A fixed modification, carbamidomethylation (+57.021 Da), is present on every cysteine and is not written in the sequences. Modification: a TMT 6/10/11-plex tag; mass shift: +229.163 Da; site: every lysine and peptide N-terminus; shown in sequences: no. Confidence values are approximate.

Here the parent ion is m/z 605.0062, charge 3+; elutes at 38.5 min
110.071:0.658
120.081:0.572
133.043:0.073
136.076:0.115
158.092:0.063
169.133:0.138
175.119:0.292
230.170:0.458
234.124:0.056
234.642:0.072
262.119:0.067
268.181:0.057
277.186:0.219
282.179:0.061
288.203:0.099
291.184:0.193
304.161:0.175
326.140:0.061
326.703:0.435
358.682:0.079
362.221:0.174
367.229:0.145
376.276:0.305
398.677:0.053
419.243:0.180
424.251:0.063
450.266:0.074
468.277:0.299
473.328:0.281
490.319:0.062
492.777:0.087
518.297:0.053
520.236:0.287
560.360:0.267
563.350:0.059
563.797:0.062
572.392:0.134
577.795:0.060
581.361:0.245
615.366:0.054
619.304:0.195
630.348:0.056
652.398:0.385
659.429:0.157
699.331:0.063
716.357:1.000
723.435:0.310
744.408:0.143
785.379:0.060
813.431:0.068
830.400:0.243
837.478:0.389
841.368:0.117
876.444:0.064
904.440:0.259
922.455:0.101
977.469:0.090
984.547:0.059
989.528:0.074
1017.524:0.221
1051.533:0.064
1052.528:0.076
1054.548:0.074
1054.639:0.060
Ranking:
1. QLGSECLHVSPK [99%]
Elemental formula: C73[13C]8H135N19[15N]2O23S; Theoretical neutral mass: 1811.9969 Da; Error: -0.1 ppm; Intensity explained: 27%; Species: Mus musculus; Neutral mass: 1811.997 Da
Fragment matches: {"H immonium": 110.071, "C(cam) immonium": 133.043, "whole tag": 230.170, "y1": 376.276, "y2": 473.328, "y3": 560.360, "b8++": 577.795, "b4": 615.366, "y4": 659.429, "b5": 744.408, "a6": 876.444, "b6": 904.440, "a7": 989.528, "b7": 1017.524}

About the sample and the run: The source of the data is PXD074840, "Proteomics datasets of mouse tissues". Sampled organism(s): Mus musculus. The sample: strain: C57BL/6N; sex: male and female mixed in TMT set. Peptides were generated by digestion with trypsin. Fragment spectra were generated by HCD and measured on Orbitrap Exploris 240.